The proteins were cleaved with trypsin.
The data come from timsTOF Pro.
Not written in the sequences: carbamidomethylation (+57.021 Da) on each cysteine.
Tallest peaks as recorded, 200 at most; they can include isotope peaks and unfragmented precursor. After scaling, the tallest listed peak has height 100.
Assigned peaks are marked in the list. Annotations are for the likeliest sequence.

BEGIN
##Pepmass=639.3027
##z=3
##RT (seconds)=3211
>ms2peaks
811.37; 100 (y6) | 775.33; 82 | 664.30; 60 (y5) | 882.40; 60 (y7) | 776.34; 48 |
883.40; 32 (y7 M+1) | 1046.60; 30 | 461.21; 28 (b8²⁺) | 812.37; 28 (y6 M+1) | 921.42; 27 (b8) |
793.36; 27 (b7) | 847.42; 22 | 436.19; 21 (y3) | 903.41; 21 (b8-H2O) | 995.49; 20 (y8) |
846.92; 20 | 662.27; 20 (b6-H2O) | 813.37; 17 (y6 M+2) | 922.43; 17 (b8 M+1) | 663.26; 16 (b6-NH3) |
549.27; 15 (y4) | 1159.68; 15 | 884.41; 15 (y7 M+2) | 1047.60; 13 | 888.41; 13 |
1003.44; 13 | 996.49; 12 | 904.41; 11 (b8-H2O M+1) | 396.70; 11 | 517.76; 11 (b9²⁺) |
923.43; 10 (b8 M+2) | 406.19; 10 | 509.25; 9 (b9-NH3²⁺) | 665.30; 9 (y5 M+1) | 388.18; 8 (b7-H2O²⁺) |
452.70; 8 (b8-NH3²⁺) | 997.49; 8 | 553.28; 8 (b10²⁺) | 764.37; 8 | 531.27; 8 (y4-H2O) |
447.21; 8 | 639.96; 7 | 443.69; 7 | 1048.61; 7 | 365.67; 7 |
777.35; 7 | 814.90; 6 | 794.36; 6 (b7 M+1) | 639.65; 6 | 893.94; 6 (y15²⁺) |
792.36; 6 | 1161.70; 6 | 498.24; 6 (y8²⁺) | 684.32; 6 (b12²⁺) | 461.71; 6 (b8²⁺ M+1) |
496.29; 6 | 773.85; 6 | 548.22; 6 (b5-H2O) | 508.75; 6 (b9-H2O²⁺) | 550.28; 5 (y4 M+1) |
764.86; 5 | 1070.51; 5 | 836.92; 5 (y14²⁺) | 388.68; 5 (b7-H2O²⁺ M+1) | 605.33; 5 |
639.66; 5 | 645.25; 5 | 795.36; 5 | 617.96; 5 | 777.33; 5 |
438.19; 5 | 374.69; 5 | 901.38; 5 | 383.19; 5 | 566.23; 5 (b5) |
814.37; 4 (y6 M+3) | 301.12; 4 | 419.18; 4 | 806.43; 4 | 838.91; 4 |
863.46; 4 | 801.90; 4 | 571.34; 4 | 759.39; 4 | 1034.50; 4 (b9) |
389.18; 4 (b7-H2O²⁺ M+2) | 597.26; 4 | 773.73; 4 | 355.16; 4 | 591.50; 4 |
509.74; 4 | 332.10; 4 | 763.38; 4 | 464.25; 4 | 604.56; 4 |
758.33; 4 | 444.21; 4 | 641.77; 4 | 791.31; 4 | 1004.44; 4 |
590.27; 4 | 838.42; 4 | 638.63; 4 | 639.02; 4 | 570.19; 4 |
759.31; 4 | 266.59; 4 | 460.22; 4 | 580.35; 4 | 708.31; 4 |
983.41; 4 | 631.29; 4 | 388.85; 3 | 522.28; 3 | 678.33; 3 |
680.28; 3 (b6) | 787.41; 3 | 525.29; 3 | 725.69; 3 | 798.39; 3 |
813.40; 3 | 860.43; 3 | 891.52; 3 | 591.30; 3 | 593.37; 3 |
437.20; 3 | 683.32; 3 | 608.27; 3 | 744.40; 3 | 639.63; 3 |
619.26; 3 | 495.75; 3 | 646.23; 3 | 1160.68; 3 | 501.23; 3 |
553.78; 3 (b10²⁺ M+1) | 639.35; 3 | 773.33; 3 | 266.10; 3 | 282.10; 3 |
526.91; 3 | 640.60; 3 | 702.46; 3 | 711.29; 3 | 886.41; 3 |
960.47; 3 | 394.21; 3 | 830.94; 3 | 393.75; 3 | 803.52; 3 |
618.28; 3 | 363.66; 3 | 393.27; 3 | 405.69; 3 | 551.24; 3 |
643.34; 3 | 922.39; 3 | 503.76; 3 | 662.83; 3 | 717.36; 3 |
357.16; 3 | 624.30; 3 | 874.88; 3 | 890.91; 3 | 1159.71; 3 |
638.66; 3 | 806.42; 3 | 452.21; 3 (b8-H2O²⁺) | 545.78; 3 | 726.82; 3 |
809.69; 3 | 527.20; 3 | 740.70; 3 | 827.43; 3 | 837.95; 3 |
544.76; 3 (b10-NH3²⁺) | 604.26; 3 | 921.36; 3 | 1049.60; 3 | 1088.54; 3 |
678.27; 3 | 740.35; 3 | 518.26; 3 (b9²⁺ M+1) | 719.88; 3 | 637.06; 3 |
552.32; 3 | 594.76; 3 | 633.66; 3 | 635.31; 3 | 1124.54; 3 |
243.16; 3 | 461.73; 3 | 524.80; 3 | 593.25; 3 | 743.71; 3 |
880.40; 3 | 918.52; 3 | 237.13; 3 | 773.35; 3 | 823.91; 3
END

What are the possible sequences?
ENANHNLQLAFDICEK [99%]

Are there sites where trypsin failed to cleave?
No.